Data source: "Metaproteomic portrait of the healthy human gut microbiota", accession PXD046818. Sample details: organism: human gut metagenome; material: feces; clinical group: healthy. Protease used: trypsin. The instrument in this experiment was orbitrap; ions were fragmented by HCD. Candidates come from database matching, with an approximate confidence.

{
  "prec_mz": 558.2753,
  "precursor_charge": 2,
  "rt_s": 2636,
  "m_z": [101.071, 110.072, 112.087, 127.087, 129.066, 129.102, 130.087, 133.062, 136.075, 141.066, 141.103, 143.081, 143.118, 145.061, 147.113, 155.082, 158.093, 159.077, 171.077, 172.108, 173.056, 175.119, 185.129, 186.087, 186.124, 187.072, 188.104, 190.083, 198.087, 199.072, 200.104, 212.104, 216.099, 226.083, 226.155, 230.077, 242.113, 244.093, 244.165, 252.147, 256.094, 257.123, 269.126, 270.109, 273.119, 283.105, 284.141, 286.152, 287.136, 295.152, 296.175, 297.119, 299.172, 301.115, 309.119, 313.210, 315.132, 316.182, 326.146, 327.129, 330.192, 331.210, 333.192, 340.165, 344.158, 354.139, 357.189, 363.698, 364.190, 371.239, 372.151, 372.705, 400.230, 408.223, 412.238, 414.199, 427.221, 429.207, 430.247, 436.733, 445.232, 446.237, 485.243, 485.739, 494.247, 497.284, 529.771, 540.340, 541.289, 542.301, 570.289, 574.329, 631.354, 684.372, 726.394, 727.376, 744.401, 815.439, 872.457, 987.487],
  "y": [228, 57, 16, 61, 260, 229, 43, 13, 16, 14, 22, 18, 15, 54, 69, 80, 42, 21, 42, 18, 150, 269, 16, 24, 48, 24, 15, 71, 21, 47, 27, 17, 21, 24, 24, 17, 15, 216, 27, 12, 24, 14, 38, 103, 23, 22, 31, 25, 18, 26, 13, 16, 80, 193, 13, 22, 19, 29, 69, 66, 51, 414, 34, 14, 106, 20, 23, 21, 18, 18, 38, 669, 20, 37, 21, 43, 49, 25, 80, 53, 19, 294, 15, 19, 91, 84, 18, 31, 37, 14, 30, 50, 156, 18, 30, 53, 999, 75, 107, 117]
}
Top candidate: GADGAP(ox)GKDGVR (fairly high, 90%)
Mods: oxidation on P6
Elemental formula: C44H74N16O18
Calculated mass: 1114.5367 Da
Mass error: -0.6 ppm
Intensity explained: 73%
Bond coverage: 10 of 11
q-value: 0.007
Measured neutral mass: 1114.536 Da
Residues whose order the peaks leave open: G10-V11
Matched peaks:
y1+	175.119
y3+	331.210
y4+	446.237
y5+	574.329
y6+	631.354
y6++	316.182
y7+	744.401
y7++	372.705
y8+	815.439
y8++	408.223
y9+	872.457
y9++	436.733
y10+	987.487
y10++	494.247
y11++	529.771
b2+	129.066
b3+	244.093
b4+	301.115
b5+	372.151
y1-NH3+	158.093
y4-NH3+	429.207
y7-H2O+	726.394
y7-NH3+	727.376
y7-H2O++	363.698
y7-NH3++	364.190
y10-H2O++	485.243
y10-NH3++	485.739
b3-H2O+	226.083
b4-H2O+	283.105
b5-H2O+	354.139
a2+	101.071
a3+	216.099
a4+	273.119
a5+	344.158
P(ox)G-CO internal	143.081
DG-CO internal	145.061
AD-CO internal	159.077
P(ox)G internal	171.077
DG internal	173.056
GK internal	186.124
AD internal	187.072
GAP(ox) internal	242.113
P(ox)GK internal	299.172
ADGA internal	315.132
P(ox)GKD internal	414.199
P(ox)GKDGV internal	570.289
imm R-NH3	112.087